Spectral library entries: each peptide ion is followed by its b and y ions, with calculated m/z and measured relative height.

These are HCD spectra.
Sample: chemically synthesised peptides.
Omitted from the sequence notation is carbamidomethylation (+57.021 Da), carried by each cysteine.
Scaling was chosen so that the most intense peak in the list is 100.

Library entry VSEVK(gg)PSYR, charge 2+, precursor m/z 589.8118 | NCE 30
175.1190 / 7.0% [y1+]
187.1077 / 9.0% [b2+]
316.1503 / 14.0% [b3+]
338.1823 / 3.0% [y2+]
382.7061 / 7.0% [y5++]
415.2187 / 4.0% [b4+]
425.2143 / 2.0% [y3+]
432.2403 / 14.0% [y6++]
496.7616 / 3.0% [y7++]
522.2671 / 100.0% [y4+]
540.2776 / 18.0% [y8++]
657.3566 / 9.0% [b5+]
764.4050 / 46.0% [y5+]
863.4734 / 23.0% [y6+]
992.5160 / 18.0% [y7+]
1079.5480 / 13.0% [y8+]

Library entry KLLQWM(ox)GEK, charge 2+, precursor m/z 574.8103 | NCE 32
147.1128 / 27.5% [y1+]
242.1863 / 21.6% [b2+]
276.1554 / 3.9% [y2+]
333.1768 / 21.6% [y3+]
355.2704 / 15.7% [b3+]
454.2207 / 3.9% [y7++]
480.2122 / 17.7% [y4+]
483.3289 / 5.9% [b4+]
666.2916 / 41.2% [y5+]
669.4083 / 3.9% [b5+]
794.3502 / 35.3% [y6+]
816.4437 / 3.9% [b6+]
873.4651 / 3.9% [b7+]
907.4342 / 100.0% [y7+]
1002.5077 / 11.8% [b8+]
1020.5182 / 53.0% [y8+]

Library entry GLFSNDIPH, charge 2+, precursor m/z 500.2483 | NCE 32
156.0768 / 14.0% [y1+]
171.1128 / 10.0% [b2+]
253.1295 / 100.0% [y2+]
318.1812 / 3.0% [b3+]
366.2136 / 5.0% [y3+]
415.1956 / 3.0% [y7++]
481.2405 / 4.0% [y4+]
595.2834 / 10.0% [y5+]
682.3155 / 22.0% [y6+]
829.3839 / 8.0% [y7+]

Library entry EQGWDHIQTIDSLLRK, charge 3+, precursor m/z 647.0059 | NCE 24
258.1085 / 13.6% [b2+]
308.7107 / 13.6% [y5++]
366.2242 / 9.1% [y6++]
416.2980 / 9.1% [y3+]
422.7662 / 9.1% [y7++]
616.4141 / 13.6% [y5+]
662.3908 / 13.6% [y11++]
719.9042 / 31.8% [y12++]
731.4410 / 45.5% [y6+]
812.9439 / 9.1% [y13++]
841.4547 / 100.0% [y14++]
844.5251 / 9.1% [y7+]
896.9525 / 4.5% [b15++]
945.5728 / 9.1% [y8+]

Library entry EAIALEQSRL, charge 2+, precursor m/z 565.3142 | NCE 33
201.0870 / 59.0% [b2+]
288.2030 / 4.0% [y2+]
314.1711 / 26.0% [b3+]
373.2138 / 3.0% [y6++]
375.2350 / 14.0% [y3+]
385.2082 / 12.0% [b4+]
503.2936 / 38.0% [y4+]
632.3362 / 86.0% [y5+]
745.4203 / 70.0% [y6+]
816.4574 / 100.0% [y7+]
929.5414 / 18.0% [y8+]
1000.5786 / 2.0% [y9+]

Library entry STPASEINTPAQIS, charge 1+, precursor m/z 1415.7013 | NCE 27
106.0499 / 1.0% [y1+]
347.1925 / 7.0% [y3+]
357.1768 / 7.0% [b4+]
418.2296 / 2.0% [y4+]
444.2089 / 4.0% [b5+]
515.2824 / 100.0% [y5+]
573.2515 / 15.0% [b6+]
616.3301 / 38.0% [y6+]
686.3356 / 20.0% [b7+]
730.3730 / 16.0% [y7+]
800.3785 / 14.0% [b8+]
843.4570 / 7.0% [y8+]
901.4261 / 70.0% [b9+]
1069.5160 / 10.0% [b11+]
1197.5746 / 17.0% [b12+]
1227.6216 / 30.0% [y12+]
1310.6587 / 19.0% [b13+]

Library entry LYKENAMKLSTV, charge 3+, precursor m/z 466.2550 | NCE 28
118.0863 / 48.0% [y1+]
219.1339 / 21.0% [y2+]
277.1547 / 8.0% [b2+]
306.1660 / 4.0% [y3+]
489.7575 / 5.0% [b8++]
534.2922 / 5.0% [b4+]
546.2995 / 5.0% [b9++]
547.3450 / 24.0% [y5+]
560.8052 / 48.0% [y10++]
589.8156 / 8.0% [b10++]
640.3394 / 10.0% [b11++]
642.3369 / 100.0% [y11++]
648.3351 / 9.0% [b5+]
678.3855 / 25.0% [y6+]
719.3723 / 16.0% [b6+]
749.4226 / 7.0% [y7+]
850.4128 / 12.0% [b7+]
863.4655 / 9.0% [y8+]
978.5077 / 8.0% [b8+]
992.5081 / 19.0% [y9+]

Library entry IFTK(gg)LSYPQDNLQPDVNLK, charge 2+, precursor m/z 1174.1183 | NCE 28
147.1128 / 2.0% [y1+]
260.1969 / 2.0% [y2+]
261.1598 / 3.0% [b2+]
362.2074 / 2.0% [b3+]
374.2398 / 14.0% [y3+]
473.3082 / 9.0% [y4+]
604.3453 / 12.0% [b4+]
685.3879 / 75.0% [y6+]
717.4294 / 19.0% [b5+]
804.4614 / 12.0% [b6+]
813.4465 / 8.0% [y7+]
926.5306 / 4.0% [y8+]
967.5247 / 41.0% [b7+]
993.5182 / 5.0% [y16++]
1040.5735 / 10.0% [y9+]
1044.0420 / 7.0% [y17++]
1044.5234 / 6.0% [b17++]
1064.5775 / 1.0% [b8+]
1101.0656 / 2.0% [b18++]
1117.5762 / 4.0% [y18++]
1155.6005 / 5.0% [y10+]
1192.6361 / 2.0% [b9+]
1283.6591 / 3.0% [y11+]
1307.6631 / 3.0% [b10+]
1380.7118 / 100.0% [y12+]
1421.7059 / 1.0% [b11+]
1534.7900 / 2.0% [b12+]
1543.7751 / 17.0% [y13+]
1630.8071 / 26.0% [y14+]
1662.8486 / 12.0% [b13+]
1743.8912 / 8.0% [y15+]

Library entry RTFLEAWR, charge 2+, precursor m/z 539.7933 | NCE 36
175.1190 / 100.0% [y1+]
258.1561 / 4.0% [b2+]
324.1792 / 2.0% [b5++]
361.1983 / 7.0% [y2+]
405.2245 / 8.0% [b3+]
432.2354 / 52.0% [y3+]
452.7374 / 2.0% [b7++]
518.3085 / 22.0% [b4+]
561.2780 / 18.0% [y4+]
647.3511 / 75.0% [b5+]
674.3621 / 26.0% [y5+]
718.3882 / 65.0% [b6+]
821.4304 / 45.0% [y6+]
904.4676 / 32.0% [b7+]
922.4781 / 58.0% [y7+]

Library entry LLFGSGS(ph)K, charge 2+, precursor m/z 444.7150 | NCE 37
147.1128 / 100.0% [y1+]
227.1754 / 48.0% [b2+]
314.1112 / 17.0% [y2+]
515.1861 / 11.0% [y5+]
662.2545 / 18.0% [y6+]